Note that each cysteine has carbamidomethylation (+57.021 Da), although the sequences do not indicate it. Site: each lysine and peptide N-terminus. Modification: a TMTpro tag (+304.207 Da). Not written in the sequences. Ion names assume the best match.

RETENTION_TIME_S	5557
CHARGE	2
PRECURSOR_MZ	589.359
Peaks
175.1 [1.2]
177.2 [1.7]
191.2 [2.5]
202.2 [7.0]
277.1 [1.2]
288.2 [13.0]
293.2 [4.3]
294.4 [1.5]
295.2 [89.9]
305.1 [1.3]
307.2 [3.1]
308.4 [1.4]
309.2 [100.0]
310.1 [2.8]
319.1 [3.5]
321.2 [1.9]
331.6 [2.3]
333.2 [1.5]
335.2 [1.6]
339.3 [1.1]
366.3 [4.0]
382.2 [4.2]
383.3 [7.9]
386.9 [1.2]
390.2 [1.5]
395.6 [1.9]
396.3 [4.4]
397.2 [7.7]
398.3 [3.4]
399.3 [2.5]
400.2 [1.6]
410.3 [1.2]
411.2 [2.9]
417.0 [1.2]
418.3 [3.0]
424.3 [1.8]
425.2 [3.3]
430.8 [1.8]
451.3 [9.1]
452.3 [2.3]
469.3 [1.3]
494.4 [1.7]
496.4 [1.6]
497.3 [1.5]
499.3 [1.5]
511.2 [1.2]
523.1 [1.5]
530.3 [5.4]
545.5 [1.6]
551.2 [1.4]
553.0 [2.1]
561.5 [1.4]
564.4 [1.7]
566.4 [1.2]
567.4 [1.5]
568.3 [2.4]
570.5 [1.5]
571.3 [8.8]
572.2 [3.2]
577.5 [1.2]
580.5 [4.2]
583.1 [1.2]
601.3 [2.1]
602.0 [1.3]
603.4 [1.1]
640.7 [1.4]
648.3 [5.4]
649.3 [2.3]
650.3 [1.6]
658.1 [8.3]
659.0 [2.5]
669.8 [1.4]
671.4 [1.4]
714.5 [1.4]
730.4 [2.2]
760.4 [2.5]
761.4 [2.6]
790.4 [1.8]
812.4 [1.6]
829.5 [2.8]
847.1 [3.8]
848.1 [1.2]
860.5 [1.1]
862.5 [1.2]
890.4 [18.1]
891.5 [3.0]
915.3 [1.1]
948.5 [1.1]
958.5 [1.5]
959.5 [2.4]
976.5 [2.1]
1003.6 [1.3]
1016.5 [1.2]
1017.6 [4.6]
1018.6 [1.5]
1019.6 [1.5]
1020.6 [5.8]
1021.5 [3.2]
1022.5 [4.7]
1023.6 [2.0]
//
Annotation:
y2	288.2
b1	418.3
y4	530.3
b3	648.3
b3 13C	649.3
y6	760.4
b4	761.4
b5	890.4
b5 13C	891.5
Suggested sequence: ITEIELR
ID confidence: 0.90
Modifications: only the fixed ones
Matched intensity: 12%
From protein: Cleavage and polyadenylation specificity factor subunit 2 (CPSF2, Q9P2I0)
Protein positions: 376-382
Organism: Homo sapiens
Neutral mass: 1176.703 Da
Order not fixed by the main ion series: T2-E3, L6-R7

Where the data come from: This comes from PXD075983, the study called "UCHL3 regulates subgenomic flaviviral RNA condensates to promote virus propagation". Source species: Homo sapiens. Sample details: strain: HEK293; material: streptavidin pulldown of cell lysate; extract: biotinylated proteins (BASU proximity labelling, streptavidin enrichment); mixed conditions: ZIKV sfRNA-BoxB or control RNA motif, Zika virus or mock infection. The digest was prepared with trypsin. Measured on Q Exactive HF (CID). Fragment tolerance: 0.5 m/z.